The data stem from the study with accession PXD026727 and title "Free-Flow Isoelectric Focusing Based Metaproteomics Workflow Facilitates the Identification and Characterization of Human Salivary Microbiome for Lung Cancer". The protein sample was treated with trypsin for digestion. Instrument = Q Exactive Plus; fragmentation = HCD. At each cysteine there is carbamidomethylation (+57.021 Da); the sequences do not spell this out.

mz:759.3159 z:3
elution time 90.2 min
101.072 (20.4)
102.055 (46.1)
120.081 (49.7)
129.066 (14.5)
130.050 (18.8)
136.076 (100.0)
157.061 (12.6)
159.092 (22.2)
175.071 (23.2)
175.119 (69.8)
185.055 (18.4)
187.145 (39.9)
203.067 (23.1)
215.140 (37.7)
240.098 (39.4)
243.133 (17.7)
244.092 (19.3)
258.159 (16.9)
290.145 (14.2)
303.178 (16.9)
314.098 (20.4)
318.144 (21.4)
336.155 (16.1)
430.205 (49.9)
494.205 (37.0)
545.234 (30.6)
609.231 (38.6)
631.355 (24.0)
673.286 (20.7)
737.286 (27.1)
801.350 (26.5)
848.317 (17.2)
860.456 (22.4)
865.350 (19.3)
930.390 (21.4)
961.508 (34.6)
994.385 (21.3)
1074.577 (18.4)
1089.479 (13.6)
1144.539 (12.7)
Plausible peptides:
#1 DSEGCWVAYTLEQQDGM(+15.99)DR (prob. 90%)
Calculated mass: 2274.9158 Da; Backbone bonds with an ion: 8 of 18; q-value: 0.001; Order not shown by the fragments: D1-S2, E3-L11, G16-M17
Explained peaks:
101.072 (20.4) immonium Q
102.055 (46.1) immonium E
120.081 (49.7) unassigned
129.066 (14.5) unassigned
130.050 (18.8) unassigned
136.076 (100.0) immonium Y
157.061 (12.6) unassigned
159.092 (22.2) immonium W
175.071 (23.2) a2+
175.119 (69.8) y1+
185.055 (18.4) b2-H2O+
187.145 (39.9) int TL-CO
203.067 (23.1) b2+
215.140 (37.7) int TL
240.098 (39.4) unassigned
243.133 (17.7) int LE
244.092 (19.3) int QD
258.159 (16.9) unassigned
290.145 (14.2) y2+
303.178 (16.9) unassigned
314.098 (20.4) b3-H2O+
318.144 (21.4) int AYT-H2O
336.155 (16.1) int AYT
430.205 (49.9) y4-CH4SO+
494.205 (37.0) y4+
545.234 (30.6) y9-H2O++
609.231 (38.6) y5+
631.355 (24.0) unassigned
673.286 (20.7) y6-CH4SO+
737.286 (27.1) y6+
801.350 (26.5) y7-CH4SO+
848.317 (17.2) y7-NH3+
860.456 (22.4) unassigned
865.350 (19.3) y7+
930.390 (21.4) y8-CH4SO+
961.508 (34.6) unassigned
994.385 (21.3) y8+
1074.577 (18.4) unassigned
1089.479 (13.6) unassigned
1144.539 (12.7) y10-CH4SO+